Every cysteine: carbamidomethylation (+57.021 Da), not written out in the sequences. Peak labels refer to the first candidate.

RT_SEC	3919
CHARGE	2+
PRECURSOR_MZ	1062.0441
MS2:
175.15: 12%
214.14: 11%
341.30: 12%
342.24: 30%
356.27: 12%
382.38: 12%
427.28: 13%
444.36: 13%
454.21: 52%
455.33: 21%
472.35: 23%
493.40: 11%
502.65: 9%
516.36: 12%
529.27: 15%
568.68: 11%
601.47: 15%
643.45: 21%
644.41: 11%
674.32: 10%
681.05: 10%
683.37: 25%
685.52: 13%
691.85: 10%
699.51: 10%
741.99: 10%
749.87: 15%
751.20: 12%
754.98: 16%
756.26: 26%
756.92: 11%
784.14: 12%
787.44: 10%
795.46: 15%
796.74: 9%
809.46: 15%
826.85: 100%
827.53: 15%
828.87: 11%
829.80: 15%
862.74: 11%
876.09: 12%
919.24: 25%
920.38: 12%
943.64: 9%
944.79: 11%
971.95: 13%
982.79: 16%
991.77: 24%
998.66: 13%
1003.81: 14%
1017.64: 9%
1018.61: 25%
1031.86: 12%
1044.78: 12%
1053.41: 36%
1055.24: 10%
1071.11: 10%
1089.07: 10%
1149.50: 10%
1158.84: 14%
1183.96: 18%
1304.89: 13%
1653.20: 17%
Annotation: {"643.45": "y5", "998.66": "y8 +QVK", "826.85": "y15(2+)", "919.24": "y18(2+) +GGA", "472.35": "b7", "454.21": "b7-H2O", "444.36": "a7", "1053.41": "precursor-H2O(2+)", "455.33": "b7-H2O 13C", "644.41": "y5 13C"}
Putative peptide: AASGGGAPAGLSLDQVKGFYEK - tentative, 60% / anything else - tentative, 40%
Neutral mass: 2122.074 Da

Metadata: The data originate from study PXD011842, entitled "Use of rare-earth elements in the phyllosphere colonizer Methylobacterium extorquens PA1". Organism of origin: Methylorubrum extorquens PA1. Experimental condition: strain: PA1; material: bacterial cells. The peptides come from proteins digested with trypsin. These are HCD spectra acquired on Orbitrap Fusion. MS2 resolution: low (0.5 m/z tolerance).